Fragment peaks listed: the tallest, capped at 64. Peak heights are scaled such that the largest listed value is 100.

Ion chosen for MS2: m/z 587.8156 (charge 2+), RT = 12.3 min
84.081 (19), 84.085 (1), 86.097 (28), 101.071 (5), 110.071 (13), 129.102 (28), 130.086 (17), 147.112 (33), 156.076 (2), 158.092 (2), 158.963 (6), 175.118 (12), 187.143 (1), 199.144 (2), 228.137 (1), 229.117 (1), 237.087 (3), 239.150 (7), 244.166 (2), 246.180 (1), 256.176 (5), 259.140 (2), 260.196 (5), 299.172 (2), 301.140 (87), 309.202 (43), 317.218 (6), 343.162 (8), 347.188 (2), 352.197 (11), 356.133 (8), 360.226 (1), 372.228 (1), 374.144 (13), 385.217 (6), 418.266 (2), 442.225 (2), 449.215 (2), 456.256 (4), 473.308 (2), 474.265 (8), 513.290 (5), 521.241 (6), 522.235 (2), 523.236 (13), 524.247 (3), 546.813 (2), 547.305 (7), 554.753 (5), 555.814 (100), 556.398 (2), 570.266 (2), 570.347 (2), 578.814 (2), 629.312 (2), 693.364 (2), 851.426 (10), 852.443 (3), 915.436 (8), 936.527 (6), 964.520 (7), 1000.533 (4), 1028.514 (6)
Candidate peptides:
1. VREPM[Oxidation]QTGIK (confidence 99%)
Formula: C49H87N15O16S; Monoisotopic mass: 1173.6176 Da; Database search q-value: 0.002; Source protein: ATP synthase F(1) complex subunit alpha, mitochondrial (ATP5F1A, P25705); Protein positions: 185-194; Protein's organism: Homo sapiens; Observed mass: 1173.617 Da; Peptide ends: one end was not made by the enzyme
Peaks accounted for: 147.112: y1 +K, 260.196: y2 +I, 317.218: y3 +G, 418.266: y4 +T, 693.364: y6 +M[Oxidation]Q, 347.188: y6++, 256.176: b2 +VR, 385.217: b3 +E, 629.312: b5 +PM[Oxidation], 915.436: b8 +QTG, 1028.514: b9 +I, 129.102: y1-H2O, 130.086: y1-NH3, 239.150: b2-NH3, 449.215: b8-H2O++, 964.520: b9-CH4SO, 555.814: prec-CH4SO++, 578.814: prec-H2O++, 84.081: Imm-K-NH3, 86.097: Imm-L/I, 101.071: Imm-Q

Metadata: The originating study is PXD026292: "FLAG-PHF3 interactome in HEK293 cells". The sample was taken from Homo sapiens. Experimental condition: strain: HEK293T; material: cells (anti-FLAG immunoprecipitate); treatment: empty vector control; time: 48 h after transfection; extract: glycine eluate, trypsin digest. The proteins were cleaved with trypsin. Acquisition: HCD on Q Exactive.